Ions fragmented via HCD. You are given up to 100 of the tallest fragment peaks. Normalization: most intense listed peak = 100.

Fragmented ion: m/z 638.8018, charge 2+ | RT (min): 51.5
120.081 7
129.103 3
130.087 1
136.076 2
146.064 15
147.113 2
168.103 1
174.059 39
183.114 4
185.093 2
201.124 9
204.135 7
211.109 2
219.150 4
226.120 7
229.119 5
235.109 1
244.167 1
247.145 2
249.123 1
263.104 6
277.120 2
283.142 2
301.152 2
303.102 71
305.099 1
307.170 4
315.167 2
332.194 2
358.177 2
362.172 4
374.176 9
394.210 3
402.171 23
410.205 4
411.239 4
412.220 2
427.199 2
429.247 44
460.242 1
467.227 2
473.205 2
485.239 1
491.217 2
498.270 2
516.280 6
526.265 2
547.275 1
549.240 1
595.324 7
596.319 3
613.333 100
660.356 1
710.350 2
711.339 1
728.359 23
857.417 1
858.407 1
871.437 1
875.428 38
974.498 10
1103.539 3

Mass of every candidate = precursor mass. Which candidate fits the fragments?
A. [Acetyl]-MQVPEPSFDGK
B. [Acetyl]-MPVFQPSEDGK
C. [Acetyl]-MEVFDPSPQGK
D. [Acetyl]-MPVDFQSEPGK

C fits best.

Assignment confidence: 0.99
Peak annotations: 120.081 F immonium | 129.103 y1-H2O | 130.087 y1-NH3 | 146.064 a1 | 147.113 y1 | 174.059 b1 | 185.093 internal PS | 201.124 internal EV-CO | 204.135 y2 | 211.109 internal EV-H2O | 219.150 internal VF-CO | 226.120 internal PQ | 229.119 internal EV | 235.109 internal FD-CO | 247.145 internal VF | 263.104 internal FD | 283.142 internal PQG | 303.102 b2 | 307.170 y6++ | 315.167 y3-NH3 | 332.194 y3 | 362.172 internal VFD | 374.176 a3 | 402.171 b3 | 410.205 internal PSPQ | 411.239 y4-H2O | 412.220 y4-NH3 | 429.247 y4 | 467.227 internal PSPQG | 491.217 internal EVFD | 498.270 y5-H2O | 516.280 y5 | 549.240 b4 | 595.324 y6-H2O | 613.333 y6 | 710.350 y7-H2O | 711.339 y7-NH3 | 728.359 y7 | 857.417 y8-H2O | 858.407 y8-NH3 | 875.428 y8 | 974.498 y9 | 1103.539 y10